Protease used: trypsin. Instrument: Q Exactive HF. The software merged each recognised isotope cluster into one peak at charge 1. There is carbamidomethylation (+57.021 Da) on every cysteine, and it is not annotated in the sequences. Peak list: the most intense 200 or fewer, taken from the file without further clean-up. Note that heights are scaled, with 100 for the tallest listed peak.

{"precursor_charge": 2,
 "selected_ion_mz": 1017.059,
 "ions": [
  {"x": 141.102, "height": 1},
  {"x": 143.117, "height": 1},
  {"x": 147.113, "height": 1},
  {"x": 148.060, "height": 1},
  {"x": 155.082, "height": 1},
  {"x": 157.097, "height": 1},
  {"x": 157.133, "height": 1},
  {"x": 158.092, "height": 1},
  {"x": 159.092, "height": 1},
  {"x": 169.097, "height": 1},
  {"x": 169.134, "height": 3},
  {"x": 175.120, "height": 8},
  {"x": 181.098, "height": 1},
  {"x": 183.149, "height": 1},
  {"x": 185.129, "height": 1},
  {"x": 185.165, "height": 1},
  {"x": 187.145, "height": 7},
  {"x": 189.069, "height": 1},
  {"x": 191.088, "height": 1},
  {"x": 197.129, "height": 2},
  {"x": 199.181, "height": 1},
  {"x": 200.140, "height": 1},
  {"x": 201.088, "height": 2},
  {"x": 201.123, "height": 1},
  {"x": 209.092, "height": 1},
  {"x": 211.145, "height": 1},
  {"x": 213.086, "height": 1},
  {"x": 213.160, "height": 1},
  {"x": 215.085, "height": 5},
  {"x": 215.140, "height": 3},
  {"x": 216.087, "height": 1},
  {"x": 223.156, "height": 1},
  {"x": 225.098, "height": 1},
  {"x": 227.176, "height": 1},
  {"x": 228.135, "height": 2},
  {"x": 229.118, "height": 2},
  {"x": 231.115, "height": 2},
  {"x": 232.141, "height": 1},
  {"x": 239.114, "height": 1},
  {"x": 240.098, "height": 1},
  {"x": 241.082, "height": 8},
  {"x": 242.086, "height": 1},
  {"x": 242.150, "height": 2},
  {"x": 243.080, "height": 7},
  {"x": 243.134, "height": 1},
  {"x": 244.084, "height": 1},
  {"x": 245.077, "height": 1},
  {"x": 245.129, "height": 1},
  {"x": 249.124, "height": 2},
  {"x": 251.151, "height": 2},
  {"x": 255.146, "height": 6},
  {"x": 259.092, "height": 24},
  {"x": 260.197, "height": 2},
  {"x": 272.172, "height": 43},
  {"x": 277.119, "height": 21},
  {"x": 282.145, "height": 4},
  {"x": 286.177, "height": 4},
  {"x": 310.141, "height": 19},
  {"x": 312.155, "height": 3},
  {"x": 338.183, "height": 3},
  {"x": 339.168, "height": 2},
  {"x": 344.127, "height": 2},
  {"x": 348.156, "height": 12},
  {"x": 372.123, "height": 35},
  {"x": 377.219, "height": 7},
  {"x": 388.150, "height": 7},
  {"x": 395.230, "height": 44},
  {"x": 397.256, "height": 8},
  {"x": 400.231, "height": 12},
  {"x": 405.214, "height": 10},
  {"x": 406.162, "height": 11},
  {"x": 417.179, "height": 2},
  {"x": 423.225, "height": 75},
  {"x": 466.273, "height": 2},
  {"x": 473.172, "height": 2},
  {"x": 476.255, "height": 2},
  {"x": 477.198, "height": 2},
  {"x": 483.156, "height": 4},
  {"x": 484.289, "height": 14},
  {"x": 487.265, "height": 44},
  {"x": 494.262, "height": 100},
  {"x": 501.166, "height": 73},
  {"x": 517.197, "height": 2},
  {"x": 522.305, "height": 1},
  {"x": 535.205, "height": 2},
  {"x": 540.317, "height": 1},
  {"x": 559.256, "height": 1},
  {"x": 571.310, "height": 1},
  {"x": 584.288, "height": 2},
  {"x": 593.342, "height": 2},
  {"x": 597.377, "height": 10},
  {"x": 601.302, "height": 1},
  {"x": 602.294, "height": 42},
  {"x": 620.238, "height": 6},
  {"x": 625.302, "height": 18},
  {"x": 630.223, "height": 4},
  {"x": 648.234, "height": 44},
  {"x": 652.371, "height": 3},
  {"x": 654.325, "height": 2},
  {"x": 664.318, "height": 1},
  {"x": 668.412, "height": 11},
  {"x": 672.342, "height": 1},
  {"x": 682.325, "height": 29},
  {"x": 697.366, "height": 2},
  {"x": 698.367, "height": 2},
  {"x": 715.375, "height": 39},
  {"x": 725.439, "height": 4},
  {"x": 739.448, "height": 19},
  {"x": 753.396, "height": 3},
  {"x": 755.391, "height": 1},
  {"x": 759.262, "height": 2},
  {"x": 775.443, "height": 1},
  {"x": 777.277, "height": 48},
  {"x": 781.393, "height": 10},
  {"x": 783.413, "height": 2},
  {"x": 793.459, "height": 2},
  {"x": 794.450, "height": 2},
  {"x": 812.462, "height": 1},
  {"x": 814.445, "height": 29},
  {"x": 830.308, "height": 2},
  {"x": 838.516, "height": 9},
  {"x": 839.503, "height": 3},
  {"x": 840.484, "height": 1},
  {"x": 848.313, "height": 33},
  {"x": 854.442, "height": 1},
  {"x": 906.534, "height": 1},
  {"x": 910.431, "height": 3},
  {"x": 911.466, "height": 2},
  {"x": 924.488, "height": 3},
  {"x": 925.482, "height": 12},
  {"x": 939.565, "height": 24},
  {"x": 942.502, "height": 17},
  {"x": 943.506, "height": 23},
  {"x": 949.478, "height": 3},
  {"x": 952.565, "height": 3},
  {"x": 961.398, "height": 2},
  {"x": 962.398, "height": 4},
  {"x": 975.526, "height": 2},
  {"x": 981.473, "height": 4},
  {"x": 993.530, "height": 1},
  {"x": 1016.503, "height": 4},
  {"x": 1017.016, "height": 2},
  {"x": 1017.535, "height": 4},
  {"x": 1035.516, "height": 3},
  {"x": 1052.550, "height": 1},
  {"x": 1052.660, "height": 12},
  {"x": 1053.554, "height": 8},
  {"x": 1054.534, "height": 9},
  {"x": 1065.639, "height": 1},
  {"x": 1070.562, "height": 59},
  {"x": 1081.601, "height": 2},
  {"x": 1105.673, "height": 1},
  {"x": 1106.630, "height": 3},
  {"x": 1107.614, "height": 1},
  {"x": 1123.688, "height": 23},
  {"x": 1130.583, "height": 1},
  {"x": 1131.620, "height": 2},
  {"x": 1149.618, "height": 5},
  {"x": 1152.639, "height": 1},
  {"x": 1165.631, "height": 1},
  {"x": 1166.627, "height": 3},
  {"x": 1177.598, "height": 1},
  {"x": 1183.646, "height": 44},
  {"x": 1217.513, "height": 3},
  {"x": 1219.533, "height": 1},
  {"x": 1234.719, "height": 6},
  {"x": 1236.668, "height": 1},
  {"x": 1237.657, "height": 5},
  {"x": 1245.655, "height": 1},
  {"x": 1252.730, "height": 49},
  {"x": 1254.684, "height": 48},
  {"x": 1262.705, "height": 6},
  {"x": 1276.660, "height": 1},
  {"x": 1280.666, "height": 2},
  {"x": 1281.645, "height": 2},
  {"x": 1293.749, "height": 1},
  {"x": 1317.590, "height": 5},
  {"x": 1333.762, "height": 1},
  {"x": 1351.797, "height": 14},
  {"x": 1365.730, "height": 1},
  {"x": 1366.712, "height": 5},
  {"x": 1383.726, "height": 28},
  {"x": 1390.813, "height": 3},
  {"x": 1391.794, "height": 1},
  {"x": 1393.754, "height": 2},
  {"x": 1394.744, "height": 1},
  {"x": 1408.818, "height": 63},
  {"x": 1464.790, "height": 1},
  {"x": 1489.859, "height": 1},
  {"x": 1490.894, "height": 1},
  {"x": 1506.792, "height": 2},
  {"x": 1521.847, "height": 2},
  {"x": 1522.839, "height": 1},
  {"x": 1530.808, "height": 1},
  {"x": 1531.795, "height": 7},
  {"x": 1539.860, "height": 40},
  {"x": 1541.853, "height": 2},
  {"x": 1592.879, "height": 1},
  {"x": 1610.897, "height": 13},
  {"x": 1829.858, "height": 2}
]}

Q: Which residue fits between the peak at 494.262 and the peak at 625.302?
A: Measured gap 131.040 versus residue mass 131.040: a match to methionine (M).

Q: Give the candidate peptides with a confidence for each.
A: [Gln->pyro-Glu]-QPTLAMGVEALTVAALSHLK
Confidence: 0.99

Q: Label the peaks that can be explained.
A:
b5: 494.26
b4: 423.23
y14: 1408.82
y12: 1252.73
a4: 395.23
y15: 1539.86
b7: 682.33
y9: 939.57
y11: 1123.69
b3: 310.14
y7: 739.45
b6: 625.30
y4: 484.29
y13: 1351.80
y16: 1610.90
y6: 668.41
b4-H2O: 405.21
b8: 781.39
y5: 597.38
y8: 838.52
y3: 397.26
y12-H2O: 1234.72
a3: 282.15
b10: 981.47
internal-TLA: 286.18
internal-LSH: 338.18
y14-H2O: 1390.81
b9: 910.43
a8: 753.40
y2: 260.20
a7: 654.33
internal-MGVE: 417.18
internal-VAA: 242.15
b5-H2O: 476.26
y15-H2O: 1521.85
y1: 147.11
b2: 209.09
y15-H2O iso1: 1522.84
y14-NH3: 1391.79
b13-H2O: 1276.66
b7-H2O: 664.32
a2: 181.10
y16-H2O: 1592.88
b12-H2O: 1177.60
y11-H2O: 1105.67

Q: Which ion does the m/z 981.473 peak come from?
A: m/z 981.473 is due to b10, that is, the first 10 residues (QPTLAMGVEA), charge 1+.

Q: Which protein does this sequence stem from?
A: Hydrolase YxeP (yxeP3, A0ABY3Z4G2), residues 395 to 414.

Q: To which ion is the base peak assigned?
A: m/z 494.262 is labelled b5, which refers to the first 5 residues (QPTLA), charge 1+.